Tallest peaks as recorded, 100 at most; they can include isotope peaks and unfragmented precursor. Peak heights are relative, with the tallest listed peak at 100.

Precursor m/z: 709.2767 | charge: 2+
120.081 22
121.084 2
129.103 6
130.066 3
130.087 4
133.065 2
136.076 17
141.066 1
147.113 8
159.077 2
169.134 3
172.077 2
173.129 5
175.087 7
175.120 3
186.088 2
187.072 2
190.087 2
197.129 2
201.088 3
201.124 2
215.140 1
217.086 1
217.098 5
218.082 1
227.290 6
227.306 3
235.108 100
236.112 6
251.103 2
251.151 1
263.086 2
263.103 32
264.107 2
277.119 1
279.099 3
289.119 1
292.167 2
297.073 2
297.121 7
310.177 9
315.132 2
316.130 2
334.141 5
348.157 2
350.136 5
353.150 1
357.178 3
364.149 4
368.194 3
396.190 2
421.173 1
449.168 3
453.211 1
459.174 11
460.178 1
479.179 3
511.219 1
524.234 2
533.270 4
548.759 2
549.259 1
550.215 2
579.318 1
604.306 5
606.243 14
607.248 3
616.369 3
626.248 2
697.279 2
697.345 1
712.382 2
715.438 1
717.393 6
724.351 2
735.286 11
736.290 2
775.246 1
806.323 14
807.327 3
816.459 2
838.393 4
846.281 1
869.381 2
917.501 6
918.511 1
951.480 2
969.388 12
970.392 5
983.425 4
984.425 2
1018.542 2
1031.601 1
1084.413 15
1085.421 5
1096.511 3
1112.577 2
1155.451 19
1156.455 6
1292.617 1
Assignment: DFADYAEFC[Methylthio]YK [99%]
Elemental formula: C65H84N12O20S2 | Theoretical neutral mass: 1416.5366 Da | Matched intensity: 72% | Observed mass: 1416.539 Da
Ion assignments: immonium F (120.081), immonium F iso1 (121.084), y1-H2O (129.103), y1-NH3 (130.087), immonium Y (136.076), y1 (147.113), AD-CO internal (159.077), AD internal (187.072), AE internal (201.088), a2 (235.108), a2 iso1 (236.112), DY-CO internal (251.103), b2 (263.103), b2 iso1 (264.107), EF internal (277.119), DY internal (279.099), y2-H2O (292.167), FC[Methylthio] internal (297.073), y2 (310.177), b3-H2O (316.130), b3 (334.141), AEF internal (348.157), ADY internal (350.136), YAE internal (364.149), a4 (421.173), b4 (449.168), y3 (459.174), y3 iso1 (460.178), DYAE internal (479.179), YAEF internal (511.219), y4 (606.243), y4 iso1 (607.248), y5 (735.286), y5 iso1 (736.290), y6 (806.323), y6 iso1 (807.327), y7 (969.388), y7 iso1 (970.392), y8 (1084.413), y8 iso1 (1085.421), y9 (1155.451), y9 iso1 (1156.455)

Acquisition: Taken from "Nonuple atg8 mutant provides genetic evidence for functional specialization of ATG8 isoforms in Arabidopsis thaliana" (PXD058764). This sample is of Arabidopsis thaliana origin. Protein cleavage by trypsin. Acquired on Orbitrap Exploris 480 with HCD.